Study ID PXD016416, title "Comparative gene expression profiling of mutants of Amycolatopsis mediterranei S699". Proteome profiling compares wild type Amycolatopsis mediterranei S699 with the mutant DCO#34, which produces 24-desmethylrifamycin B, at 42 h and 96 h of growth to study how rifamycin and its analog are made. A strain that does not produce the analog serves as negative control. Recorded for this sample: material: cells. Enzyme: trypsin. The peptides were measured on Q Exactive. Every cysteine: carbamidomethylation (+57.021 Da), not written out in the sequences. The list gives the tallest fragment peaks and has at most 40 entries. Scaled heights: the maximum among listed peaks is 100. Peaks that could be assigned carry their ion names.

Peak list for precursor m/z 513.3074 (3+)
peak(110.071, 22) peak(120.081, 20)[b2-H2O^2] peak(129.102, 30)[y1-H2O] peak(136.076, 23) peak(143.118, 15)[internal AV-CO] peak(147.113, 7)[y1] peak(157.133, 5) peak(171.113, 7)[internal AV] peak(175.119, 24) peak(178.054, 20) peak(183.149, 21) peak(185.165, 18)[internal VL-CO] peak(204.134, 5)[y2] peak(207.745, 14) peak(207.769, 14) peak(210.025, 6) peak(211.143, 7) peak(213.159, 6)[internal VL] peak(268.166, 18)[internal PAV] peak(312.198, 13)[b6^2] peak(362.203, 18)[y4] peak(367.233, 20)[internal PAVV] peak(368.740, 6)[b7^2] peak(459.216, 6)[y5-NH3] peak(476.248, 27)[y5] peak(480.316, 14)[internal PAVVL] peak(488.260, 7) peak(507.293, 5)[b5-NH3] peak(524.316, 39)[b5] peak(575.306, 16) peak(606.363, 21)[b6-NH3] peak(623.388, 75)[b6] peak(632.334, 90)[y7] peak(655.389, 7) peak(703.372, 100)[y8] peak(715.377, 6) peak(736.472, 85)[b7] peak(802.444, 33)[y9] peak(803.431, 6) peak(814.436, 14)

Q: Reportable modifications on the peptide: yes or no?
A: No.

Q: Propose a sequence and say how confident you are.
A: {"KQPAVVLVAGVNGTGK": "very strong"}

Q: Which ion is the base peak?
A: The peak at m/z 703.372 belongs to y8, i.e. the last 8 residues (AGVNGTGK), charge 1+.

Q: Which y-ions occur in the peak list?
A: y1, y2, y4, y5, y7, y8 and y9.